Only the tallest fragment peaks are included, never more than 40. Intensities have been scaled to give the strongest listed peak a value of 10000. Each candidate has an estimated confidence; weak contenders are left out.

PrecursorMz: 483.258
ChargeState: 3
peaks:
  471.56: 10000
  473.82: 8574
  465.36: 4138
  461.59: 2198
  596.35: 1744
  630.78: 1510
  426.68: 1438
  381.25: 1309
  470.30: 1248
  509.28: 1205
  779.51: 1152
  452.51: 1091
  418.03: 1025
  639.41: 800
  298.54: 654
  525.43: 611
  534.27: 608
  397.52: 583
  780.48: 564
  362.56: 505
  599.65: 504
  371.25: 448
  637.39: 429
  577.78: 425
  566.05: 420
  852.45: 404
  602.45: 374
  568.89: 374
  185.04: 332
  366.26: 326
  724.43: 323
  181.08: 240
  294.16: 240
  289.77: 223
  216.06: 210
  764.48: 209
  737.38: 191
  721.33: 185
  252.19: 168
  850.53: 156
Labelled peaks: 181.08 y1 | 294.16 y2 | 381.25 y3 | 509.28 y4 | 596.35 y5 | 639.41 y11(2+) | 637.39 b6 | 852.45 b8 | 470.30 b9(2+) | 534.27 b10(2+) | 577.78 b11(2+) | 426.68 b8(2+) or y11(3+) | 461.59 b9-H2O(2+) or b9-NH3(2+) | 630.78 y11-NH3(2+) or y11-H2O(2+)
Putative peptide: GILHTDSQSQSLR(+6.02) [99%]
Modifications: a heavy SILAC label on R13
Calculated mass: 1446.7522 Da
Backbone bonds with an ion: 7 of 12
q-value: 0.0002
Organism: Homo sapiens
Precursor neutral mass: 1446.752 Da
Order not shown by the fragments: G1-I2, L3-D6, S7-Q8

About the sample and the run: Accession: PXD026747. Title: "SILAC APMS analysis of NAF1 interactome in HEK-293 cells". The sample under study is from Homo sapiens. Conditions of this sample: strain: Flp-In T-REx 293; material: cells; time: 3 h induction. The peptides result from digestion with trypsin. For these measurements the instrument was LTQ Orbitrap Elite. Fragment masses are of low resolution, good to about 0.5 m/z.